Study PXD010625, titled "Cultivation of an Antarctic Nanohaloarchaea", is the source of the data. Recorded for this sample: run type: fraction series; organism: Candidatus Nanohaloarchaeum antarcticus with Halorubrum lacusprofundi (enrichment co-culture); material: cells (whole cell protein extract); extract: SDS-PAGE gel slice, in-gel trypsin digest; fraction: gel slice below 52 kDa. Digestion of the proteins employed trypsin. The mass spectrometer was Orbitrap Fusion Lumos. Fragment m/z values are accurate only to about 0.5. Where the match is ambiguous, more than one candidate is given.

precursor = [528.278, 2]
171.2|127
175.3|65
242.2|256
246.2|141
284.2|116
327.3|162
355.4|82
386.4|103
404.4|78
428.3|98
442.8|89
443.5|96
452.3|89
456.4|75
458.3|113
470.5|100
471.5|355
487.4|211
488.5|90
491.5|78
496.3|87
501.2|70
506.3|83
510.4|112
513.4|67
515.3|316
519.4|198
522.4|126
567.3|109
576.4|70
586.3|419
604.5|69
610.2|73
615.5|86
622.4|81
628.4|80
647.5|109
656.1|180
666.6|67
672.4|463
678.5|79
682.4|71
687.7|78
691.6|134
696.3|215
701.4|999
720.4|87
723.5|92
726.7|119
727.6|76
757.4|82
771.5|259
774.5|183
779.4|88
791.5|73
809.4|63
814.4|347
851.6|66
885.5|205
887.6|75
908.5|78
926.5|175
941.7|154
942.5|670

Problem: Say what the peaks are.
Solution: 175.3 [y1 +R], 246.2 [y2 +A], 458.3 [y4 +PD], 515.3 [y5 +G], 586.3 [y6 +A], 701.4 [y7 +D], 814.4 [y8 +I], 885.5 [y9 +A], 443.5 [y9^2], 942.5 [y10 +G], 171.2 [b2 +IG], 242.2 [b3 +A], 355.4 [b4 +I], 452.3 [b5-H2O], 327.3 [a4], 513.4 [a6], 519.4 [precursor-H2O^2]

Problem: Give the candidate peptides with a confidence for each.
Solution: IGAIDAGPDAR (99%)

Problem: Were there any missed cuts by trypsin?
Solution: Count: 0.